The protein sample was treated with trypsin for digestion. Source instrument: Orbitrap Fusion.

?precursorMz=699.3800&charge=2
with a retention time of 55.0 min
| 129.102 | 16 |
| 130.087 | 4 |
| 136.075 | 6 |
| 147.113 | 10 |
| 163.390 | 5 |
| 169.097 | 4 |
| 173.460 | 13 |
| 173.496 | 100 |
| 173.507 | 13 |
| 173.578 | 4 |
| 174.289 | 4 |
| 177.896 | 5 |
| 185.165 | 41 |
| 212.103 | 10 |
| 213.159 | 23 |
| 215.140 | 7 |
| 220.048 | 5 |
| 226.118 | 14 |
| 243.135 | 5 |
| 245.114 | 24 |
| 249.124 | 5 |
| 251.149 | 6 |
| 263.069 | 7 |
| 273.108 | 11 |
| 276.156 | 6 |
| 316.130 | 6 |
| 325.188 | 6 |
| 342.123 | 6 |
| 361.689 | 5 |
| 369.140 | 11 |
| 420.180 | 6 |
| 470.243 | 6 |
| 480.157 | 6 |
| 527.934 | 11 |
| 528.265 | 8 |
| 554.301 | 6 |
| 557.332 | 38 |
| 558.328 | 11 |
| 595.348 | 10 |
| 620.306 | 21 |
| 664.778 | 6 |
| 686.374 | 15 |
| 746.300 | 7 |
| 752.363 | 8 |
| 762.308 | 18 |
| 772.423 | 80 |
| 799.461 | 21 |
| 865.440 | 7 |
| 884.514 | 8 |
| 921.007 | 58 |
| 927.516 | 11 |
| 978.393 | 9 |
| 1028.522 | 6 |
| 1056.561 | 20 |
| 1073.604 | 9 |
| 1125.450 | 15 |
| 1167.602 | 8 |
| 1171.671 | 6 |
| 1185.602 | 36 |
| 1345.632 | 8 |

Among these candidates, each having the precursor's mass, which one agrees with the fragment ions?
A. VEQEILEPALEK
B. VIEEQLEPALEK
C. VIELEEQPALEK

Answer: B, VIEEQLEPALEK. The counts of b and y ions that match are 5 for A, 9 for B and 6 for C.

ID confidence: 99%
Explained peaks: y1-H2O at 129.102 | y1-NH3 at 130.087 | y1 at 147.113 | a2 at 185.165 | b2 at 213.159 | y2 at 276.156 | y5 at 557.332 | y6 at 686.374 | y7 at 799.461 | y8 at 927.516 | y9 at 1056.561 | y10-H2O at 1167.602 | y10 at 1185.602